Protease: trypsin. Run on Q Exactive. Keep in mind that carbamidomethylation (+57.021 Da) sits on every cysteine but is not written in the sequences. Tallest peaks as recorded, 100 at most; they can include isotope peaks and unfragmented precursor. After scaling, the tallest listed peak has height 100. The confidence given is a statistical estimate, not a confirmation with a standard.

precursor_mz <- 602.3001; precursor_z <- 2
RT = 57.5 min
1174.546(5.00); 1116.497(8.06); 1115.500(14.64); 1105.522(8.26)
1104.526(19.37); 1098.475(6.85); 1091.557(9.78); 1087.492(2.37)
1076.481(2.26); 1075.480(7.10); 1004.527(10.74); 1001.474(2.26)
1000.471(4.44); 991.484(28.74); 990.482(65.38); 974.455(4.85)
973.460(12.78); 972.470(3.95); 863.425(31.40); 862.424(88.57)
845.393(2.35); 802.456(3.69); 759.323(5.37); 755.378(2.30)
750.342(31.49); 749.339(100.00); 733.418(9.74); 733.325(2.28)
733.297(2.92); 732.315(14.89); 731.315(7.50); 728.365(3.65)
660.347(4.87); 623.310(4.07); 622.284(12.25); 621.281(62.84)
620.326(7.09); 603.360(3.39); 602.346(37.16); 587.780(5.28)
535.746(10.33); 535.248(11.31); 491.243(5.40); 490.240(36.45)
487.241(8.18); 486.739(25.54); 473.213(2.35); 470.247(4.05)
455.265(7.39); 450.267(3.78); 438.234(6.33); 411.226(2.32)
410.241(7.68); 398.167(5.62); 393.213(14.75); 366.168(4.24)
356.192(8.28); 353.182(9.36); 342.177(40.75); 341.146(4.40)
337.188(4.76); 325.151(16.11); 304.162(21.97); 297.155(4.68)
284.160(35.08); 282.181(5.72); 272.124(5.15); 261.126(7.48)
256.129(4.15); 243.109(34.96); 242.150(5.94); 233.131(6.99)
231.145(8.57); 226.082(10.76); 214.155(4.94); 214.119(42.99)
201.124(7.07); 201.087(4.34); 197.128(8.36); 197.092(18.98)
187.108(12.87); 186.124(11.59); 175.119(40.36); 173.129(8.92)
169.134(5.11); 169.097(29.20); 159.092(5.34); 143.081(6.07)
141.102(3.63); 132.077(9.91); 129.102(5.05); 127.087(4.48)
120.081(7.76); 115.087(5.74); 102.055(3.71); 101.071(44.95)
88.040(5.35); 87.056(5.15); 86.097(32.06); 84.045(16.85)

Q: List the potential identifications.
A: VNQLQMWER [firm, 99%]

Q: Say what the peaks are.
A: 175.119 [y_1]; 304.162 [y_2]; 490.240 [y_3]; 621.281 [y_4]; 749.339 [y_5]; 862.424 [y_6]; 990.482 [y_7]; 1104.526 [y_8]; 214.119 [b_2]; 342.177 [b_3]; 455.265 [b_4]; 473.213 [y_3-NH3]; 732.315 [y_5-NH3]; 366.168 [y_5-H2O++]; 845.393 [y_6-NH3]; 972.470 [y_7-H2O]; 973.460 [y_7-NH3]; 486.739 [y_7-H2O++]; 1087.492 [y_8-NH3]; 197.092 [b_2-NH3]; 325.151 [b_3-NH3]; 438.234 [b_4-NH3]; 186.124 [a_2]; 214.155 [int(QL-CO)]; 242.150 [int(QL)]; 243.109 [int(NQ)]; 356.192 [int(NQL)]; 84.045 [imm. E-H2O]; 86.097 [imm. L/I]; 87.056 [imm. N]; 101.071 [imm. Q]; 102.055 [imm. E]; 159.092 [imm. W]; 487.241 [y_7-H2O++ iso1]; 491.243 [y_3 iso1]; 622.284 [y_4 iso1]; 733.325 [y_5-NH3 iso1]; 750.342 [y_5 iso1]; 863.425 [y_6 iso1]; 974.455 [y_7-NH3 iso1]; 991.484 [y_7 iso1]; 1105.522 [y_8 iso1]

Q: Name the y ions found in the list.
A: y1, y2, y3, y4, y5, y6, y7 and y8.